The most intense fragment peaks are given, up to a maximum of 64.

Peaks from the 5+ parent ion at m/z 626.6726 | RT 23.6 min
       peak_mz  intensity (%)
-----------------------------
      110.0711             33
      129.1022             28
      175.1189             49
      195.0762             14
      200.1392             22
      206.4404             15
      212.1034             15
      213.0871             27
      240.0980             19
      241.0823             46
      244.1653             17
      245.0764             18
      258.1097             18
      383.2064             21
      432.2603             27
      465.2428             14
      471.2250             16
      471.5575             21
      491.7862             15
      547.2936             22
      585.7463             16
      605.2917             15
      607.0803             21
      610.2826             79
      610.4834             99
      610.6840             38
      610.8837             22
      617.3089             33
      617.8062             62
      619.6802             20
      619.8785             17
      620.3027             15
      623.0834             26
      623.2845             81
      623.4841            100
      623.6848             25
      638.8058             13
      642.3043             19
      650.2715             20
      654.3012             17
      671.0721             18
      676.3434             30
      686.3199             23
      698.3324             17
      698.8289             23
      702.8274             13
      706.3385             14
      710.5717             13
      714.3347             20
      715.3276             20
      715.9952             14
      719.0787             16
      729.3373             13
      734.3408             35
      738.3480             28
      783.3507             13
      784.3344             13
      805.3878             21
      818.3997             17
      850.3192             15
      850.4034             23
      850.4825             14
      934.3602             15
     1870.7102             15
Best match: QEEEREQGSDEISHHEKM(ox)EEEDKER, uncertain
Measured neutral mass: 3128.327 Da
Fragment assignments: 175.1189 y1; 241.0823 b2-NH3; 110.0711 Imm-H; 432.2603 y3; 547.2936 y4; 240.0980 b2-H2O; 258.1097 b2; 585.7463 b10-H2O++

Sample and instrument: Sample organism: Homo sapiens. Experimental condition: clinical group: histologically normal; time: adult; material: gallbladder; extract: SDS-PAGE gel protein fractionation; method: gel fractionation, LTQ Orbitrap Elite; fraction: 08. Digestion enzyme: trypsin. Fragmented using HCD.